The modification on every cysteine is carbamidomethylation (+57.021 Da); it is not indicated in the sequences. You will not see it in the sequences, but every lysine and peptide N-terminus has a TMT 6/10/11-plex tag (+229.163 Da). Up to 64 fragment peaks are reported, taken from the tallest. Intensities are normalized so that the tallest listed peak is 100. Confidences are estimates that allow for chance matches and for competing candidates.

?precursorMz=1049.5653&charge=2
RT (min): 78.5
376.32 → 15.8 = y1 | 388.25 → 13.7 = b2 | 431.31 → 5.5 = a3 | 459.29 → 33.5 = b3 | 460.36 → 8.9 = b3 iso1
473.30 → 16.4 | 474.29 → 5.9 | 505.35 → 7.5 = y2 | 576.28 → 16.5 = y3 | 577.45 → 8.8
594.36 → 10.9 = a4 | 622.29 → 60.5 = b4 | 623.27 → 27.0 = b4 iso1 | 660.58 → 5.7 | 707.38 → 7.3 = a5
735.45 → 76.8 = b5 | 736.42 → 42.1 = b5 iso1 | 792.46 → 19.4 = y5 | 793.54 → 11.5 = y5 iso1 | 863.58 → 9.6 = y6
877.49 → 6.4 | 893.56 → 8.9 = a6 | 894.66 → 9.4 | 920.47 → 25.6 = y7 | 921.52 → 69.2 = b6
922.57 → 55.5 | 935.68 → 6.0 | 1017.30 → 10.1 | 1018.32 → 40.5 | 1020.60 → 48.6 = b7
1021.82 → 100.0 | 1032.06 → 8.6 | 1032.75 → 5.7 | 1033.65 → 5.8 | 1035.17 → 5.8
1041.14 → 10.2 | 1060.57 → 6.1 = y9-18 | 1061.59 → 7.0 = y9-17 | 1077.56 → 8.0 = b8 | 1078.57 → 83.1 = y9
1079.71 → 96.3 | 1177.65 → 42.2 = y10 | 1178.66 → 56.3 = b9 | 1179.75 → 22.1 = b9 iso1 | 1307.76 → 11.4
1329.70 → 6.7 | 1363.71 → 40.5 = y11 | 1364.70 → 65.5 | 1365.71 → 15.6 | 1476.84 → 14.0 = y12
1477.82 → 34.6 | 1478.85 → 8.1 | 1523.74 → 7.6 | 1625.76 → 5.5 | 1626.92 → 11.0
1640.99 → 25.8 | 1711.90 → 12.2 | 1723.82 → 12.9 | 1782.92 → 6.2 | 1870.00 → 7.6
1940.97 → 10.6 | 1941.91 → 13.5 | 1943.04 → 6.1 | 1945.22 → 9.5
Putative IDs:
- SAAYLWVGTGASEAEK - 99%
Precursor error: +0.6 ppm | Explained intensity: 54% | Bonds covered: 13 of 15 | From protein: Gelsolin (GSN, P06396) | Protein positions: 600-615 | Organism: Homo sapiens | Neutral mass: 2097.116 Da | Peptide ends: one end was not made by the enzyme

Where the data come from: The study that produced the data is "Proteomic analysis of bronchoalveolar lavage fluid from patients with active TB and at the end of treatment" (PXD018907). The biological material was derived from Homo sapiens. BALF supernatant filtered, concentrated, albumin/IgG depleted, acetone precipitated, FASP trypsin digestion, TMT 10-plex labelling, pooled, C18 StageTip high-pH fractionation (10 fractions); nanoLC C18, Orbitrap Fusion Lumos, positive DDA SPS-MS3. The sample: material: bronchoalveolar lavage fluid supernatant; mixed groups: active TB pretreatment and end of treatment in one TMT set; extract: albumin and IgG depleted, C18 StageTip fractionated peptides; fraction: fraction 6. Peptides were produced with trypsin as the protease. Fragmentation: CID; instrument: Orbitrap Fusion Lumos. Fragment m/z values are accurate only to about 0.5.